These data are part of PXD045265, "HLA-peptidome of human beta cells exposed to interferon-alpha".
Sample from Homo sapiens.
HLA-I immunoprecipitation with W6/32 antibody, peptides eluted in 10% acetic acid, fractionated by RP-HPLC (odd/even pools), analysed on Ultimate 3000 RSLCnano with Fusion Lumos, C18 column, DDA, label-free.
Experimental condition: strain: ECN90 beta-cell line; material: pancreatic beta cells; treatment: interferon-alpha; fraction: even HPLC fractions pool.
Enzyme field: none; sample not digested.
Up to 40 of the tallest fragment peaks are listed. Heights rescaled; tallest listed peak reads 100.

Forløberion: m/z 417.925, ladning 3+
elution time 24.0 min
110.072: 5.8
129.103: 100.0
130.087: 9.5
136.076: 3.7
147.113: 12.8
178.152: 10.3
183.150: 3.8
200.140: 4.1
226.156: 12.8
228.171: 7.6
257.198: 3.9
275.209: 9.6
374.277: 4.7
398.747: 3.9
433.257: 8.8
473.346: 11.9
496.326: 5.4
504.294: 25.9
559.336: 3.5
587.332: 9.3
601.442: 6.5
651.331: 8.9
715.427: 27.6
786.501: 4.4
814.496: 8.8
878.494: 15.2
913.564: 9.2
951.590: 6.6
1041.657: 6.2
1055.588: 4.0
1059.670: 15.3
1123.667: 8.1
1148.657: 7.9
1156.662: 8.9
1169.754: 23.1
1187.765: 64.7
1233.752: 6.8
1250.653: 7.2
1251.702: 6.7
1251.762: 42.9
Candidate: RIYAM[+15.9949]KVVKK
Confidence in the match: firm
Alternative assignments: none
PTMs: oxidation on M5
Share of listed intensity explained: 60%
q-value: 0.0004
Protein match: Protein kinase C iota type (PRKCI, P41743)
Location: 278-287
Ions assigned: y1 147.113, y2 275.209, y3 374.277, y4 473.346, y5 601.442, b3 433.257, b4 504.294, b5 651.331, b7 878.494, y1-H2O 129.103, y1-NH3 130.087, y2-H2O 257.198, b5-CH4SO 587.332, b6-CH4SO 715.427, b7-CH4SO 814.496, b8-CH4SO 913.564, b9-CH4SO 1041.657, p 1251.762, imm(Y) 136.076